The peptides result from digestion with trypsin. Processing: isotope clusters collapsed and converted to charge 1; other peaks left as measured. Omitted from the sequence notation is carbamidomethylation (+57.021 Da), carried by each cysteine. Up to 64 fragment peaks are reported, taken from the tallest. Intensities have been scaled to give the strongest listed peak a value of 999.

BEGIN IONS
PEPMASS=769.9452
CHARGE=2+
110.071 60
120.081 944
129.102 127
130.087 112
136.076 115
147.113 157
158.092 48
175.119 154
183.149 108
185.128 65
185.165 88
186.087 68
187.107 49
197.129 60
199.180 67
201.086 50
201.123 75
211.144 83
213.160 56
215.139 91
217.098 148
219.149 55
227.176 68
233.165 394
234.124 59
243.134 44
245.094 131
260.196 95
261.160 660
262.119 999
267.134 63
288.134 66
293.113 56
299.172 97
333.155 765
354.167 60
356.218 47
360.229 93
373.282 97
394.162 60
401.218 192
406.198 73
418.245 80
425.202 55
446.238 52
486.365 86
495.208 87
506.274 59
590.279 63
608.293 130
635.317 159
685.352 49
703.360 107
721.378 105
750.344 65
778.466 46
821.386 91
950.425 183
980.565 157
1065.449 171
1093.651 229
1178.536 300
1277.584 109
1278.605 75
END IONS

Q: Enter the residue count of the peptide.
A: 13 residues in total.

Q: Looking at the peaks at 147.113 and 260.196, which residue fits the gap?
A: A residue mass of 113.084, that of leucine or isoleucine (L/I), matches the observed gap of 113.083.

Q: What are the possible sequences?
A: FNAILTTYEILLK (confidence 99%)

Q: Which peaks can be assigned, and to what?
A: b2 at 262.119; imm(F) at 120.081; b3 at 333.155; y9 at 1093.651; y8 at 980.565; y1 at 147.113; b2-NH3 at 245.094; y1-H2O at 129.102; imm(Y) at 136.076; y1-NH3 at 130.087; y3 at 373.282; internal NAI at 299.172; y2 at 260.196; internal LT at 215.139; internal TTYE at 495.208; y4 at 486.365; a4 at 418.245; internal YEI at 406.198; internal IL at 227.176; internal NA at 186.087; internal IL-CO at 199.180; internal AI at 185.128; internal TYE at 394.162; internal LT-H2O at 197.129; a2 at 234.124; internal YE at 293.113; b4 at 446.238; internal NA-CO at 158.092; internal EIL at 356.218; y6 at 778.466; internal EI at 243.134